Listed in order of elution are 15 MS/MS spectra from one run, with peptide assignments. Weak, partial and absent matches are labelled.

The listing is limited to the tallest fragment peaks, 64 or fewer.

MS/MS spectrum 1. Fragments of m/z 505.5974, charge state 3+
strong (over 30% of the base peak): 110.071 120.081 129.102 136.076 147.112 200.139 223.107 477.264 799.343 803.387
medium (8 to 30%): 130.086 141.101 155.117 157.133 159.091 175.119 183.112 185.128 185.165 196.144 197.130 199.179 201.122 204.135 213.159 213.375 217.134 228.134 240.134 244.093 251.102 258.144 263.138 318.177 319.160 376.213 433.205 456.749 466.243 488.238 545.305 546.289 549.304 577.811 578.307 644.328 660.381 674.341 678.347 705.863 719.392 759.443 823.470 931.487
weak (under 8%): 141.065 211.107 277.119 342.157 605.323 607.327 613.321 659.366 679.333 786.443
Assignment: NLDQIKEENLE(me)R (prob. 0.90)
Share of listed intensity explained: 20%
Marked peaks: 175.12: y1+ | 318.18: y2+ | 545.31: y4+ | 674.34: y5+ | 803.39: y6+ | 931.49: y7+ | 466.24: y7++ | 644.33: y10++ | 228.13: b2+ | 577.81: y9-H2O++ | 578.31: y9-NH3++ | 211.11: b2-NH3+ | 200.14: a2+

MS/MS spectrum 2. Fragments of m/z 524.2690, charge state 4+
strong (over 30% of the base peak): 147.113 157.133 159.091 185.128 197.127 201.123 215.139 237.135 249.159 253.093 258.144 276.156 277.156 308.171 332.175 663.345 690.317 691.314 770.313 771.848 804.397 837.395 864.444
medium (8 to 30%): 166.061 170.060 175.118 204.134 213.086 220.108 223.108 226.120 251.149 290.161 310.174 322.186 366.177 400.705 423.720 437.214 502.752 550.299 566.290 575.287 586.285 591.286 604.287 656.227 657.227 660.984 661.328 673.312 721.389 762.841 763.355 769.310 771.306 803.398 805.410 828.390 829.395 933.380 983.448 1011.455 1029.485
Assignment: LAVHPDKDVDGFHPTNFGK (prob. 0.99)
Share of listed intensity explained: 29% | Peptide ends: one end was not made by the enzyme
Marked peaks: 147.11: y1+ | 204.13: y2+ | 566.29: y5+ | 663.35: y6+ | 332.18: y6++ | 400.71: y7++ | 502.75: y9++ | 837.40: y15++ | 604.29: y16+++ | 660.98: y18+++ | 185.13: b2+ | 828.39: y15-H2O++ | 157.13: a2+ | 308.17: AVH internal

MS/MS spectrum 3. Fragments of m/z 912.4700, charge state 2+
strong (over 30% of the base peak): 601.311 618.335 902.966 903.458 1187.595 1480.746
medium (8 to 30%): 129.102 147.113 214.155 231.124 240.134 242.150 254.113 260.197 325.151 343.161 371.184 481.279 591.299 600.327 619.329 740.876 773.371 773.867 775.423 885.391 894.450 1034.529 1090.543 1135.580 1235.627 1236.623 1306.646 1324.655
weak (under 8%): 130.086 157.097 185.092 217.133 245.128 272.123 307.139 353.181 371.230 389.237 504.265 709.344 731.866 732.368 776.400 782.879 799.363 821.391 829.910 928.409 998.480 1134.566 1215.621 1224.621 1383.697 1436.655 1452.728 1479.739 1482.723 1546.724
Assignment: QLEKHPWEALSDEIK selected as M+1 (prob. 0.99)
Share of listed intensity explained: 55%
Marked peaks: 147.11: y1+ | 260.20: y2+ | 389.24: y3+ | 504.27: y4+ | 591.30: y5+ | 775.42: y7+ | 1090.54: y9+ | 1187.60: y10+ | 1324.66: y11+ | 242.15: b2+ | 129.10: y1-H2O+ | 130.09: y1-NH3+ | 371.23: y3-H2O+ | 1306.65: y11-H2O+ | 782.88: y13-NH3++ | 353.18: b3-H2O+ | 481.28: b4-H2O+ | 618.34: b5-H2O+ | 1215.62: b10-NH3+ | 709.34: b12-NH3++ | 1546.72: b13-NH3+ | 773.37: b13-H2O++ | 773.87: b13-NH3++ | 829.91: b14-H2O++ | 214.16: a2+ | 902.97: parent-H2O++ | 903.46: parent-NH3++

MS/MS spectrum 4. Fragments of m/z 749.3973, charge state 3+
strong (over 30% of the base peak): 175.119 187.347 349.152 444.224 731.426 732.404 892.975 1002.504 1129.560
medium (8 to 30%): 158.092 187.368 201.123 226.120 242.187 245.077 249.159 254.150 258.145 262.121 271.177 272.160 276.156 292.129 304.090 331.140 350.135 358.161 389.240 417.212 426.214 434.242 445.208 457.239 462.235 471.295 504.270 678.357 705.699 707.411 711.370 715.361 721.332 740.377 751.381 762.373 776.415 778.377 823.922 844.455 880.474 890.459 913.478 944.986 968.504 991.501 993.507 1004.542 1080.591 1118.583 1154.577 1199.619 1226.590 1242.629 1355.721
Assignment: LKDELYQIISEHSGKDIEK selected as M+1 (prob. 0.99)
Share of listed intensity explained: 31%
Marked peaks: 276.16: y2+ | 389.24: y3+ | 504.27: y4+ | 776.42: y7+ | 913.48: y8+ | 457.24: y8++ | 1129.56: y10+ | 1242.63: y11+ | 1355.72: y12+ | 678.36: y12++ | 823.92: y14++ | 880.47: y15++ | 944.99: y16++ | 1002.50: y17++ | 711.37: y18+++ | 242.19: b2+ | 890.46: b7+ | 258.15: y2-H2O+ | 993.51: y17-H2O++ | 358.16: DEL internal

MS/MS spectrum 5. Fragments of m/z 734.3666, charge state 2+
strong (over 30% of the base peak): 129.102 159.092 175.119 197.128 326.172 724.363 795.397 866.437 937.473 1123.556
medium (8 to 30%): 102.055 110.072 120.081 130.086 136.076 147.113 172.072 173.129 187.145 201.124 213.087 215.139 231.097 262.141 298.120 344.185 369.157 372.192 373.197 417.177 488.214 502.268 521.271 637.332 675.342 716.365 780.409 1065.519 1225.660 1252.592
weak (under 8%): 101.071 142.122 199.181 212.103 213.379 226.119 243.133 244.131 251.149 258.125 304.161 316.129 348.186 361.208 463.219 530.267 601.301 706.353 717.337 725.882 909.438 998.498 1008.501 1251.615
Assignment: ITEWAAASGYLER selected as M+1 (prob. 0.99)
Share of listed intensity explained: 66%
Marked peaks: 175.12: y1+ | 304.16: y2+ | 637.33: y5+ | 724.36: y6+ | 795.40: y7+ | 866.44: y8+ | 937.47: y9+ | 1123.56: y10+ | 1252.59: y11+ | 215.14: b2+ | 344.19: b3+ | 530.27: b4+ | 601.30: b5+ | 706.35: y6-H2O+ | 197.13: b2-H2O+ | 326.17: b3-H2O+ | 187.15: a2+ | 502.27: a4+ | 213.09: TE-H2O internal | 231.10: TE internal | 243.13: LE internal | 258.13: WA internal | 298.12: EW-H2O internal | 316.13: EW internal | 417.18: TEW internal | 463.22: GYLE internal | 488.21: TEWA internal | 102.06: imm(E) | 136.08: imm(Y) | 159.09: imm(W)

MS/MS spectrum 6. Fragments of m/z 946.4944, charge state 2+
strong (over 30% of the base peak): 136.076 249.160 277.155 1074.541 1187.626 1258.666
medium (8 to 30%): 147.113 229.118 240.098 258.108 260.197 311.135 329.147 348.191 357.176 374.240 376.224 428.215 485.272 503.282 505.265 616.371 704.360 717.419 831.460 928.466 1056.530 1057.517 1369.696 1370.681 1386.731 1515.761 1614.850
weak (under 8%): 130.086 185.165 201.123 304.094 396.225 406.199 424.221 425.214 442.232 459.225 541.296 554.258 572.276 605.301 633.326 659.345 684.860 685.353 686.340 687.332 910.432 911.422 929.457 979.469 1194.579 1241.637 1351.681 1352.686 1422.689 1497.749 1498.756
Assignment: YLVEQAIENNTIENIK selected as M+1 (prob. 0.99)
Share of listed intensity explained: 87%
Marked peaks: 147.11: y1+ | 260.20: y2+ | 374.24: y3+ | 503.28: y4+ | 616.37: y5+ | 717.42: y6+ | 831.46: y7+ | 1074.54: y9+ | 1187.63: y10+ | 1258.67: y11+ | 1386.73: y12+ | 1515.76: y13+ | 1614.85: y14+ | 277.16: b2+ | 376.22: b3+ | 505.27: b4+ | 633.33: b5+ | 704.36: b6+ | 130.09: y1-NH3+ | 485.27: y4-H2O+ | 1056.53: y9-H2O+ | 1057.52: y9-NH3+ | 1241.64: y11-NH3+ | 1369.70: y12-NH3+ | 684.86: y12-H2O++ | 685.35: y12-NH3++ | 1497.75: y13-H2O+ | 1498.76: y13-NH3+ | 687.33: b6-NH3+ | 928.47: b8-H2O+ | 929.46: b8-NH3+ | 1370.68: b12-H2O+ | 249.16: a2+ | 201.12: VE-CO internal | 229.12: VE internal | 240.10: EQ-H2O internal | 258.11: EQ internal | 311.14: EQA-H2O internal | 329.15: EQA internal | 357.18: VEQ internal | 428.22: VEQA internal | 442.23: EQAI internal | 136.08: imm(Y)

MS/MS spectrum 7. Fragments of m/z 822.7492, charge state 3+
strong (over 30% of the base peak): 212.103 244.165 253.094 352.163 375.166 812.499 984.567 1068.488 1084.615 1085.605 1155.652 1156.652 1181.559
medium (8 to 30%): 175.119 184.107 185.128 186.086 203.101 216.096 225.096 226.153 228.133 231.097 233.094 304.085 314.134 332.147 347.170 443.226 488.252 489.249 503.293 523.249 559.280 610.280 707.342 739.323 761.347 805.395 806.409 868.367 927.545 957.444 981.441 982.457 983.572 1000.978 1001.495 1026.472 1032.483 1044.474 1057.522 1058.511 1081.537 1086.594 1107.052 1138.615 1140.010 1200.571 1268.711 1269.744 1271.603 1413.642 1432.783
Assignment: DHVLNQVQFLADKGYGAMAYPK selected as M+1 (prob. 0.90)
Share of listed intensity explained: 18%
Marked peaks: 244.17: y2+ | 957.44: y9+ | 1200.57: y11+ | 1271.60: y12+ | 1057.52: y19++ | 253.09: b2+ | 352.16: b3+ | 707.34: b6+ | 806.41: b7+ | 1081.54: b9+ | 226.15: y2-H2O+ | 225.10: a2+

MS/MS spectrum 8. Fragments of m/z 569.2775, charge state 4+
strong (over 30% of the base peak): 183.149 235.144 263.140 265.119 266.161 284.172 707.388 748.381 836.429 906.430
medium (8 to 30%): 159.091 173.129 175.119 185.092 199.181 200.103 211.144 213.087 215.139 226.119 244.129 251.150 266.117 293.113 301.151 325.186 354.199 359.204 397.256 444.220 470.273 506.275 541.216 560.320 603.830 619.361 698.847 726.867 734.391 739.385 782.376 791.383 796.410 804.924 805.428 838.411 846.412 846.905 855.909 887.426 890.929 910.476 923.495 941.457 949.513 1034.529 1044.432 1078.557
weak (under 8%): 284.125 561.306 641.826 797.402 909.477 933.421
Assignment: VYETAQEMDKELEFYIHK selected as M+1 (prob. 0.99)
Share of listed intensity explained: 44%
Marked peaks: 284.17: y2+ | 397.26: y3+ | 560.32: y4+ | 707.39: y5+ | 354.20: y5++ | 836.43: y6+ | 949.51: y7+ | 1078.56: y8+ | 603.83: y9++ | 726.87: y11++ | 791.38: y12++ | 890.93: y14++ | 941.46: y15++ | 263.14: b2+ | 266.16: y2-H2O+ | 782.38: y12-H2O++ | 846.41: y13-H2O++ | 846.91: y13-NH3++ | 235.14: a2+ | 301.15: TAQ internal

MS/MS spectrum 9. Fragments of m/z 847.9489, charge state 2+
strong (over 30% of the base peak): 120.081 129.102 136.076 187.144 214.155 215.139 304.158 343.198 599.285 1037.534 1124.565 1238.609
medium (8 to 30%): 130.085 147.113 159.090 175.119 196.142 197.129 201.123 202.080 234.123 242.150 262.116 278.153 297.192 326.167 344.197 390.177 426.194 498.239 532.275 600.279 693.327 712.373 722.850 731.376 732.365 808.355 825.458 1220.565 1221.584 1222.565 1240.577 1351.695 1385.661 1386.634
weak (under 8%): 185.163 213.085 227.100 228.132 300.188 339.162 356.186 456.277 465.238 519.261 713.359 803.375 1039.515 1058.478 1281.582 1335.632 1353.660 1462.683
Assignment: TIQINSPDIITGYMK selected as M+1 (prob. 0.99)
Share of listed intensity explained: 64%
Marked peaks: 147.11: y1+ | 278.15: y2+ | 498.24: y4+ | 599.29: y5+ | 712.37: y6+ | 825.46: y7+ | 1037.53: y9+ | 1124.57: y10+ | 1238.61: y11+ | 1351.70: y12+ | 215.14: b2+ | 343.20: b3+ | 456.28: b4+ | 129.10: y1-H2O+ | 130.09: y1-NH3+ | 1221.58: y11-NH3+ | 731.38: y13-H2O++ | 197.13: b2-H2O+ | 326.17: b3-NH3+ | 187.14: a2+ | 213.09: PD internal | 214.16: IQ-CO internal | 228.13: IN internal | 242.15: IQ internal | 136.08: imm(Y)

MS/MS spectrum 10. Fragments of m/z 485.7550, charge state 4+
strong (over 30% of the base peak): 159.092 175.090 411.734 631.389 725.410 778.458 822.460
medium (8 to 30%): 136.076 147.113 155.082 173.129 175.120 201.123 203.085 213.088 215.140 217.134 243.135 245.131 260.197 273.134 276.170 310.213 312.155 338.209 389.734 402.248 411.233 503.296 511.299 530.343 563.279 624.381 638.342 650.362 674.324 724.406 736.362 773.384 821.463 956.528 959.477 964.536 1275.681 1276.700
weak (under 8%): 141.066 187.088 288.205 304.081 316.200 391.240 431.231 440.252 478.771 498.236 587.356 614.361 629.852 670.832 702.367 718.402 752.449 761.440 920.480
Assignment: AMADFKPDVWFTNLRK selected as M+1 (prob. 0.90)
Share of listed intensity explained: 40%
Marked peaks: 147.11: y1+ | 530.34: y4+ | 631.39: y5+ | 316.20: y5++ | 778.46: y6+ | 389.73: y6++ | 964.54: y7+ | 1275.68: y10+ | 638.34: y10++ | 203.09: b2+ | 614.36: y5-NH3+ | 761.44: y6-NH3+ | 175.09: a2+ | 312.16: PDV internal | 440.25: KPDV internal | 498.24: PDVW internal | 159.09: imm(W)

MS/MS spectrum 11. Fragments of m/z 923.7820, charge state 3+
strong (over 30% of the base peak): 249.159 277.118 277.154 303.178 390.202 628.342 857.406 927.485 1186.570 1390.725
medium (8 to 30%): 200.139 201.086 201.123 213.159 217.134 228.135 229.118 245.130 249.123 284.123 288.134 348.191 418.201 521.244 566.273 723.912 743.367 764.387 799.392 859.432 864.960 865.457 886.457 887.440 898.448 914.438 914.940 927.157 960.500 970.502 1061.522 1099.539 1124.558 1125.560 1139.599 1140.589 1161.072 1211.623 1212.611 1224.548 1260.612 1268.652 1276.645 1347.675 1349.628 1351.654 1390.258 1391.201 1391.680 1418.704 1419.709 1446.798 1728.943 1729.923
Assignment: FELMVN(deam)GKELANAYSELNDPIDQR selected as M+2 (prob. 0.70); else FELMVNGKELAN(deam)AYSELNDPIDQR selected as M+2 (prob. 0.20)
Marked peaks (first sequence): 303.18: y2+ | 418.20: y3+ | 628.34: y5+ | 743.37: y6+ | 857.41: y7+ | 970.50: y8+ | 1099.54: y9+ | 1186.57: y10+ | 1349.63: y11+ | 277.12: b2+ | 390.20: b3+ | 521.24: b4+ | 1347.68: b12+ | 1418.70: b13+ | 249.12: a2+ | 1419.71: b13+ isotope

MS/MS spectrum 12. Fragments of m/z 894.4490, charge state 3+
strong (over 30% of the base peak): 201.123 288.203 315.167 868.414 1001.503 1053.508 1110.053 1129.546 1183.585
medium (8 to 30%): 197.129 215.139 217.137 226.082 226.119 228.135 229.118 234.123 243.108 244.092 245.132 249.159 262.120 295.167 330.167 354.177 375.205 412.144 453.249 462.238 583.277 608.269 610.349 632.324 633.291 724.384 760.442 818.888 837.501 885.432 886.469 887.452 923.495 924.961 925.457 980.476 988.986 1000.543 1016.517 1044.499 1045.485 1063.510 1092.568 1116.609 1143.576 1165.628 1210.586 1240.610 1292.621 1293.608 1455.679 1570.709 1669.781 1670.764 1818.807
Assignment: SLNFIEQIVEEDLANGYGREDLR selected as M+1 (prob. 0.90)
Share of listed intensity explained: 41%
Marked peaks: 288.20: y2+ | 632.32: y11++ | 818.89: y14++ | 868.41: y15++ | 924.96: y16++ | 988.99: y17++ | 1053.51: y18++ | 1110.05: y19++ | 1183.59: y20++ | 1240.61: y21++ | 201.12: b2+ | 315.17: b3+ | 462.24: b4+ | 980.48: y17-NH3++ | 1044.50: y18-H2O++ | 243.11: ANG internal | 375.21: LNF internal | 925.46: y16++ isotope

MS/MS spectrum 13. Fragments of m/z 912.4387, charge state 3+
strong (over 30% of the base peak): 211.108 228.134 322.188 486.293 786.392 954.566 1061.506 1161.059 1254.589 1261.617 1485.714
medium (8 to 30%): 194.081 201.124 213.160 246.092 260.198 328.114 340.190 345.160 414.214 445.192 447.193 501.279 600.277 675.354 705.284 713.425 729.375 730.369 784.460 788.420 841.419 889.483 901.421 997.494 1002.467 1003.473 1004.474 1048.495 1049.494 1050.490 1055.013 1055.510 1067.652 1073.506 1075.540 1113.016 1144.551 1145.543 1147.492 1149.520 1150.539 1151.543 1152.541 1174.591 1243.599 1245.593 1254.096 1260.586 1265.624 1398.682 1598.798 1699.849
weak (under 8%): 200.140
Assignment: VQWPDDFFTISHSLGYQLYDFR selected as M+1 (prob. 0.99)
Share of listed intensity explained: 51% | Source protein: Outer membrane protein assembly factor BamA (bamA, A0A223V2U2)
Marked peaks: 322.19: y2+ | 600.28: y4+ | 841.42: y6+ | 1061.51: y8+ | 1174.59: y9+ | 1261.62: y10+ | 1398.68: y11+ | 1485.71: y12+ | 1598.80: y13+ | 1699.85: y14+ | 997.49: y16++ | 1055.01: y17++ | 1161.06: y19++ | 1254.10: y20++ | 228.13: b2+ | 414.21: b3+ | 1152.54: y19-NH3++ | 211.11: b2-NH3+ | 1002.47: b17-H2O++ | 200.14: a2+ | 201.12: IS internal | 328.11: PDD internal | 1055.51: y17++ isotope | 1254.59: y20++ isotope

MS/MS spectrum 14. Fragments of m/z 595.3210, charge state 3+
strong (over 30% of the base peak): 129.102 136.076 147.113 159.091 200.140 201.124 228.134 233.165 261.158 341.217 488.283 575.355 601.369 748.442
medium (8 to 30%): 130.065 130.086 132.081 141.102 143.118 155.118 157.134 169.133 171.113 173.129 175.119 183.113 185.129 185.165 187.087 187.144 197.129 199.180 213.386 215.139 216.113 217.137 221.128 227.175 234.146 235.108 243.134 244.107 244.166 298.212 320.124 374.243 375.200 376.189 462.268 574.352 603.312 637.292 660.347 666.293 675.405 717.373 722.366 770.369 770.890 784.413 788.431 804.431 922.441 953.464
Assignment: NIIFDFGDIFINLNK selected as M+1 (prob. 0.99)
Share of listed intensity explained: 41%
Marked peaks: 147.11: y1+ | 261.16: y2+ | 374.24: y3+ | 601.37: y5+ | 748.44: y6+ | 228.13: b2+ | 341.22: b3+ | 488.28: b4+ | 603.31: b5+ | 922.44: b8+ | 129.10: y1-H2O+ | 130.09: y1-NH3+ | 200.14: a2+ | 320.12: DFG internal | 375.20: FIN internal | 376.19: IFD internal

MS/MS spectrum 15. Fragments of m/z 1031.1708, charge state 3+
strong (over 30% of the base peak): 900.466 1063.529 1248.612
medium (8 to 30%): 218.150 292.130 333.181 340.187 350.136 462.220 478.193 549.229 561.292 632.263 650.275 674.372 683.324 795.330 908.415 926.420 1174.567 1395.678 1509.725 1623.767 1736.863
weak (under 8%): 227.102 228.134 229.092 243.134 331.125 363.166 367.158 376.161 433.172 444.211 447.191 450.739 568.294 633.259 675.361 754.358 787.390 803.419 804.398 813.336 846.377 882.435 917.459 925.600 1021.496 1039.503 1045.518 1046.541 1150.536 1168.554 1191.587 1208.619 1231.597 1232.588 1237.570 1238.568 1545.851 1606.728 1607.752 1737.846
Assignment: DAYQATYILESVINNFGQYPEIVEDAK selected as M+1 (prob. 0.99)
Share of listed intensity explained: 87%
Marked peaks: 218.15: y2+ | 333.18: y3+ | 462.22: y4+ | 561.29: y5+ | 674.37: y6+ | 803.42: y7+ | 900.47: y8+ | 450.74: y8++ | 1063.53: y9+ | 1191.59: y10+ | 1248.61: y11+ | 1395.68: y12+ | 1509.73: y13+ | 1623.77: y14+ | 1736.86: y15+ | 350.14: b3+ | 478.19: b4+ | 549.23: b5+ | 650.28: b6+ | 813.34: b7+ | 926.42: b8+ | 1039.50: b9+ | 1168.55: b10+ | 444.21: y4-H2O+ | 1045.52: y9-H2O+ | 1174.57: y10-NH3+ | 1231.60: y11-NH3+ | 1606.73: y14-NH3+ | 632.26: b6-H2O+ | 633.26: b6-NH3+ | 795.33: b7-H2O+ | 908.42: b8-H2O+ | 1021.50: b9-H2O+ | 1150.54: b10-H2O+ | 1237.57: b11-H2O+ | 1238.57: b11-NH3+ | 227.10: PE internal | 228.13: IN internal | 229.09: NN internal | 243.13: LE internal | 292.13: YQ internal | 340.19: PEI internal | 363.17: AYQ internal | 376.16: NNF internal | 683.32: PEIVED internal

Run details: Sample from Maribacter sp. MAR_2009_72. The study asks how particle-associated Maribacter strains degrade laminarin without a canonical polysaccharide utilization locus. Maribacter sp. MAR_2009_72 was grown on limiting casamino acids alone or with added laminarin, glucose or galactose, in triplicate cultures, and whole-cell proteomes were compared. Conditions of this sample: strain: MAR_2009_72 (DSM 29384); material: cells; medium: HaHa_100V with 0.3 g/L casamino acids; treatment: galactose; dose: 2 g/L; time: harvest at OD600 0.25. Cleavage enzyme: trypsin. MS/MS on Q Exactive HF, fragmentation by HCD.